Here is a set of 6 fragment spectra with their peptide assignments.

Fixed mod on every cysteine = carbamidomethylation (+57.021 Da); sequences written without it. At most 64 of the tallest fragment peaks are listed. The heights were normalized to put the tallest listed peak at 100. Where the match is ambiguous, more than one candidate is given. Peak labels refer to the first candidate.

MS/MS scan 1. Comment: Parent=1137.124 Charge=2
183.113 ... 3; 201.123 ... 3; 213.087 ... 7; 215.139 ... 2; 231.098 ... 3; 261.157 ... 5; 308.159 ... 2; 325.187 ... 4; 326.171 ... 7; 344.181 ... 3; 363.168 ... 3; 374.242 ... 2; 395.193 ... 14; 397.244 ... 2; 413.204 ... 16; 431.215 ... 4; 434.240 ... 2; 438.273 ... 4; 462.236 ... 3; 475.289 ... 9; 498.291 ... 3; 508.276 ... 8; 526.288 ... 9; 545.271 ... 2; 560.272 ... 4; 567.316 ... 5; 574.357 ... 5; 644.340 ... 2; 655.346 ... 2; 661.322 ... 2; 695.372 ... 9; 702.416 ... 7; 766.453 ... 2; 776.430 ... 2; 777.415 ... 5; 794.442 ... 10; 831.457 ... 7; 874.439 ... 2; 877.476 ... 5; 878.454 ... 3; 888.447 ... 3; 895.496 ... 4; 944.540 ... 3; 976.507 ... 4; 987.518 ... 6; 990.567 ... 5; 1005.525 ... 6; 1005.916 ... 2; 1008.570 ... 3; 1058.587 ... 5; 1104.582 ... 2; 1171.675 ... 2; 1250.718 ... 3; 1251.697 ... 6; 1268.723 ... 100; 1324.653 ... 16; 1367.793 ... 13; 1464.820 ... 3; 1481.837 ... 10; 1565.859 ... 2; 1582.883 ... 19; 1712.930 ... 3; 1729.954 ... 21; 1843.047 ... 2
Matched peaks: 1268.723 is y11; 1729.954 is y15; 1582.883 is y14; 413.204 is b4-H2O; 1367.793 is y12; 1481.837 is y13; 526.288 is b5-H2O; 475.289 is y4; 695.372 is int. PLNLEQ; 326.171 is b3-H2O; 831.457 is y7; 702.416 is y6; 213.087 is b2-H2O; 1005.525 is b9; 1251.697 is y11-NH3; 987.518 is b9-H2O; 574.357 is y5; 1058.587 is y9; 567.316 is int. PLNLE; 261.157 is y2; 431.215 is b4; 438.273 is int. PLNL; 325.187 is int. PLN; 462.236 is int. FTNV; 944.540 is y8; 888.447 is b8-H2O; 1464.820 is y13-NH3; 1712.930 is y15-NH3; 201.123 is int. LS; 183.113 is int. LS-H2O; 363.168 is int. FTN; 1250.718 is y11-H2O; 231.098 is b2; 344.181 is b3; 1171.675 is y10; 1565.859 is y14-NH3; 1843.047 is y16; 374.242 is y3; 215.139 is int. TL
Candidates, best first:
1) ETLSIFTNVPLNLEQVTLNK	very strong
Molecular formula: C102H169N25O33; Species: Saccharomyces cerevisiae; Observed mass: 2272.233 Da; Residues the ladder does not order: E1-T2, N19-K20

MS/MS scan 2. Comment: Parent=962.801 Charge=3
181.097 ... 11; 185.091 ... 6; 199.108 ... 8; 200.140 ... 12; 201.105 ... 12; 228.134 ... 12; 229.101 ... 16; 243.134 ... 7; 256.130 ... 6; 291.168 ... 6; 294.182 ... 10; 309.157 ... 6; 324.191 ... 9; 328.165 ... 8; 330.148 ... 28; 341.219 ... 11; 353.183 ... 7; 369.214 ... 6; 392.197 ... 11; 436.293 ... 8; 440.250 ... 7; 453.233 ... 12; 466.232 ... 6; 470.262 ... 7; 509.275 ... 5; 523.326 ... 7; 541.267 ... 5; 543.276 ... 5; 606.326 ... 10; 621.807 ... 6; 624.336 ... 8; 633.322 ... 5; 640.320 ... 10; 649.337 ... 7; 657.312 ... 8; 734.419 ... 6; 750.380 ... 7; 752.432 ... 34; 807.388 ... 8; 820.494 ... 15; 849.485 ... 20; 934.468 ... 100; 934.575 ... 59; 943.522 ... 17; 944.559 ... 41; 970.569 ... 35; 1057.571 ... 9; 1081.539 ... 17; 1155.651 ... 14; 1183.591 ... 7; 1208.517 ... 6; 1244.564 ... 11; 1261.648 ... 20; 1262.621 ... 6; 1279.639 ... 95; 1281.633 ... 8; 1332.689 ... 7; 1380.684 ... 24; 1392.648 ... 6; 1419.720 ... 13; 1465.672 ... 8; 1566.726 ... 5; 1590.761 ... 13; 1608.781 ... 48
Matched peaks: 934.468 is y9; 1279.639 is y12; 1608.781 is y15; 330.148 is int. TPM; 1380.684 is y13; 1081.539 is y10; 229.101 is int. PM; 228.134 is b2; 200.140 is a2; 201.105 is int. PM-CO; 453.233 is b4-NH3; 341.219 is b3; 392.197 is y3; 181.097 is int. PT-H2O; 640.320 is y12++; 324.191 is b3-NH3; 807.388 is b7; 199.108 is int. PT; 649.337 is y6; 750.380 is y7; 243.134 is int. LE; 470.262 is b4; 1262.621 is y12-NH3; 185.091 is int. SP; 633.322 is b5; 543.276 is int. PSTSGI; 541.267 is y10++
Candidates, best first:
1) QVLEYSSPTATTPMTPTFPSTSGINMK	very strong
Molecular formula: C126H200N30O43S2; Species: Saccharomyces cerevisiae; Observed mass: 2885.381 Da; Residues the ladder does not order: Q1-V2, P8-T12, P13-M14, P16-T17, P19-S20, S22-I24, N25-K27

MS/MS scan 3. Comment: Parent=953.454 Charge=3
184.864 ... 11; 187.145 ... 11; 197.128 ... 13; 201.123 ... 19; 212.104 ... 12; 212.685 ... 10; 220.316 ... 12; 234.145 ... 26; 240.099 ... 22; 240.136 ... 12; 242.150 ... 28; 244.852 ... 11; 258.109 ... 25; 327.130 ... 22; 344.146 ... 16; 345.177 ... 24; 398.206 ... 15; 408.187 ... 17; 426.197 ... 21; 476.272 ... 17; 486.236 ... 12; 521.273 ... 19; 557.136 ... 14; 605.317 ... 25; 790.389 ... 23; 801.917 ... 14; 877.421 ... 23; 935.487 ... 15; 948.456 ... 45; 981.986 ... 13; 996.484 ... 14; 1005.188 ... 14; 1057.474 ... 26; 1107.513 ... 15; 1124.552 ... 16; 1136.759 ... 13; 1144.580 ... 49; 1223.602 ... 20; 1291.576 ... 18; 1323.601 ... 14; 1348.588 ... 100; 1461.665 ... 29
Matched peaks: 1348.588 is y12; 948.456 is y8; 1461.665 is y13; 242.150 is int. LQ; 1057.474 is b9; 234.145 is y2; 258.109 is b2; 605.317 is y5; 345.177 is y3-H2O; 240.099 is b2-H2O; 426.197 is b4-H2O; 201.123 is int. SL; 1291.576 is y11; 476.272 is y4; 344.146 is int. EDV
Candidates, best first:
1) EQVSLQQEDVLQIGNNDDEVEIESK	strong
Molecular formula: C118H192N32O50; Species: Saccharomyces cerevisiae; Observed mass: 2857.340 Da; Residues the ladder does not order: E1-Q2, V3-D9, V10-Q12, N15-D17, D18-V20, I22-E23, S24-K25

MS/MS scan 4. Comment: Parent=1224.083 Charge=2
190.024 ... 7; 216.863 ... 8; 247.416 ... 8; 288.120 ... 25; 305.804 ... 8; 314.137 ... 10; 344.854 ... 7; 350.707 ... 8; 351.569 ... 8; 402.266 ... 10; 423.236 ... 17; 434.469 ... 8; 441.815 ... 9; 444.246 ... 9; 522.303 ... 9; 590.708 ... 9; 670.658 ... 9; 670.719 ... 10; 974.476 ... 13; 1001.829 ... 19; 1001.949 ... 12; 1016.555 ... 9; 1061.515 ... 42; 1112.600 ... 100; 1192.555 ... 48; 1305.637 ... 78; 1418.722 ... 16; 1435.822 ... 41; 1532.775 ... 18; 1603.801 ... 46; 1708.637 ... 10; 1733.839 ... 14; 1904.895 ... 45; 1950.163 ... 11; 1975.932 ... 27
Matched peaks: 1305.637 is y11; 1192.555 is y10; 1603.801 is y14; 1904.895 is y17; 1061.515 is y9; 1975.932 is y18; 288.120 is b3; 1532.775 is y13; 423.236 is y3; 1418.722 is y12; 974.476 is y8; 522.303 is y4
Candidates, best first:
1) TGEIAAGDEANILMSSYAMVFTR	very strong
Molecular formula: C105H167N27O36S2; Species: Saccharomyces cerevisiae; Observed mass: 2446.151 Da; Residues the ladder does not order: T1-E3, I4-A5, G7-E9, S16-M19, F21-R23

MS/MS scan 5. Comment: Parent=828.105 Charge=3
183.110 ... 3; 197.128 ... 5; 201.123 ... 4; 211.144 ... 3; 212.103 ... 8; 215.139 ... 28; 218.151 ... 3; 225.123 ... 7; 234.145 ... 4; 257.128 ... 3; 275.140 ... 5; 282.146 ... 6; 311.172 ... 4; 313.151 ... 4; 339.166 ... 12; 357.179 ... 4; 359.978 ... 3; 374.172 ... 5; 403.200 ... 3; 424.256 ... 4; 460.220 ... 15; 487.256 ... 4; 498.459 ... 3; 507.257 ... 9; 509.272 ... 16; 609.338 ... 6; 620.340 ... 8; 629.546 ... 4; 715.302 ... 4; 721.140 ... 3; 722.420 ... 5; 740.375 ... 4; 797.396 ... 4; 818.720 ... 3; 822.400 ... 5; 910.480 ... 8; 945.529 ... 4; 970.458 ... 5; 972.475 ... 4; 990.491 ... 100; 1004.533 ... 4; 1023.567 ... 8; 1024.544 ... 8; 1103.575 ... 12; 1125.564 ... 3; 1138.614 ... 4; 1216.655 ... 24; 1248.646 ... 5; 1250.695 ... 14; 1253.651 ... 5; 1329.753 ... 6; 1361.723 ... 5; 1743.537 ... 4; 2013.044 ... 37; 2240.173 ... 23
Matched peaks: 990.491 is y9; 2013.044 is y19; 215.139 is a2; 1216.655 is y11; 2240.173 is y22; 509.272 is b6-H2O; 1103.575 is y10; 339.166 is b4-H2O; 507.257 is y4; 620.340 is y5; 225.123 is b2-H2O; 1329.753 is y12; 282.146 is b3-H2O; 1248.646 is b13-H2O; 1361.723 is b14-H2O; 822.400 is y7; 234.145 is y2; 972.475 is y9-H2O; 357.179 is b4; 201.123 is int. IS; 211.144 is int. IP; 403.200 is y3-NH3
Candidates, best first:
1) ELGGLGMISASHILIPASDLSWSK	strong
Molecular formula: C111H180N28O34S; Species: Saccharomyces cerevisiae; Observed mass: 2481.293 Da; Residues the ladder does not order: E1-L2, G6-H12, P16-A17, S18-D19, S21-W22, S23-K24

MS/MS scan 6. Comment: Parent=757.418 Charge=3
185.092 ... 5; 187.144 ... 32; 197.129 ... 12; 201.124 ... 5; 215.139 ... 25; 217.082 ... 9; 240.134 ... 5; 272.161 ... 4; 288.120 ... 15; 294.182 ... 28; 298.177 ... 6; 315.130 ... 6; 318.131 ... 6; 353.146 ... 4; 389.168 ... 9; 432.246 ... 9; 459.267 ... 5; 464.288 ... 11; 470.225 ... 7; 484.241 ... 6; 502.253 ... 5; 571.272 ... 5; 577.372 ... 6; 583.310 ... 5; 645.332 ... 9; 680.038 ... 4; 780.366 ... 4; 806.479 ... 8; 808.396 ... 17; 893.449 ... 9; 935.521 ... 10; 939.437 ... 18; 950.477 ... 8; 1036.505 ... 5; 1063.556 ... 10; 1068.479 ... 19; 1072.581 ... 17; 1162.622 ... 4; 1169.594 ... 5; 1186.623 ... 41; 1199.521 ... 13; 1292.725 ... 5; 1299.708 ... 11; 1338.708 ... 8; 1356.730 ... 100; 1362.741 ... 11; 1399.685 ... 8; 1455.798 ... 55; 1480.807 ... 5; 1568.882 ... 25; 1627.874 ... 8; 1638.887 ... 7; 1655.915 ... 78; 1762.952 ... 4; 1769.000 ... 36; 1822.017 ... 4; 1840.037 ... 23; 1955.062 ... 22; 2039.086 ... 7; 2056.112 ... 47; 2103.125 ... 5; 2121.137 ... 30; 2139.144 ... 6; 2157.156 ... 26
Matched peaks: 1356.730 is y12; 1655.915 is y15; 1455.798 is y13; 2056.112 is y19; 1186.623 is y10; 1769.000 is y16; 187.144 is a2; 294.182 is y2; 2157.156 is y20; 215.139 is b2; 1568.882 is y14; 1840.037 is y17; 1955.062 is y18; 1072.581 is y9; 288.120 is int. TDA; 197.129 is b2-H2O; 464.288 is y4; 1299.708 is y11; 935.521 is y8; 217.082 is int. TD; 389.168 is int. TTDA; 1338.708 is y12-H2O; 806.479 is y7; 2039.086 is y19-NH3; 1638.887 is y15-NH3; 2139.144 is y20-H2O; 298.177 is b3-H2O; 318.131 is int. TTD; 484.241 is b5-H2O; 577.372 is y5; 1169.594 is y10-NH3; 201.124 is int. LS; 502.253 is b5; 272.161 is int. ALS; 1822.017 is y17-H2O
Candidates, best first:
1) ITTDALSLVGINHETQLGIFK	very strong
Molecular formula: C102H168N26O32; Species: Saccharomyces cerevisiae; Observed mass: 2269.232 Da; Residues the ladder does not order: T15-Q16, G18-I19, F20-K21

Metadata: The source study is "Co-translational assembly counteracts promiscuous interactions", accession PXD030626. Material from Saccharomyces cerevisiae was analysed. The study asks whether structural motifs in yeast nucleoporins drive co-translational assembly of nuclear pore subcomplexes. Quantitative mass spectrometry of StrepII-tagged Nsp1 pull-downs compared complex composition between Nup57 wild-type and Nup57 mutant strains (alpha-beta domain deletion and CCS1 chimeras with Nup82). Enzyme: trypsin. Spectra from Orbitrap Fusion Lumos. These are deconvoluted peaks, so an ion of higher charge, the precursor included, can appear at its 1+ m/z.